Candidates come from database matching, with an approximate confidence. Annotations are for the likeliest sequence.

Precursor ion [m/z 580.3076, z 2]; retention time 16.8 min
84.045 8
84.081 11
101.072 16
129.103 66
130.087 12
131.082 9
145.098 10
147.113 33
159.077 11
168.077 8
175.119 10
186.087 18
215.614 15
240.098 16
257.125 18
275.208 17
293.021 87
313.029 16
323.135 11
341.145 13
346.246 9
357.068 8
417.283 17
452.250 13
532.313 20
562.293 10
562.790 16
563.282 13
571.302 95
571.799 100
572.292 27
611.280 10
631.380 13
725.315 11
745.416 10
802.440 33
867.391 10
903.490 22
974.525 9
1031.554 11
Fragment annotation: y1 at 147.11, y2 at 275.21, y3 at 346.25, y4 at 417.28, y5 at 532.31, y6 at 631.38, y7 at 745.42, y8 at 802.44, y9 at 903.49, y9^2 at 452.25, y10 at 974.53, y11 at 1031.55, b2 at 186.09, b3 at 257.13, y1-H2O at 129.10, y1-NH3 at 130.09, b2-H2O at 168.08, b3-NH3 at 240.10, b4-NH3 at 341.15, b7-NH3 at 611.28, b8-H2O at 725.32, b10-H2O at 867.39, a1 at 101.07, p-H2O^2 at 571.30, p-NH3^2 at 571.80, int TG-CO at 131.08, int TG at 159.08, imm Q-NH3 at 84.05, imm K-NH3 at 84.08
Possible peptides: {"QGATGNVDAAKK": "confident"}
PTMs: none; Elemental formula: C47H82N16O18; Error: +1.2 ppm; Cleavages seen: 11 of 11; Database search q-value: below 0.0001; Order not fixed by the main ion series: none

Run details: Protease used: trypsin. The peptide ions were fragmented by HCD; the mass spectrometer was Q Exactive HF-X.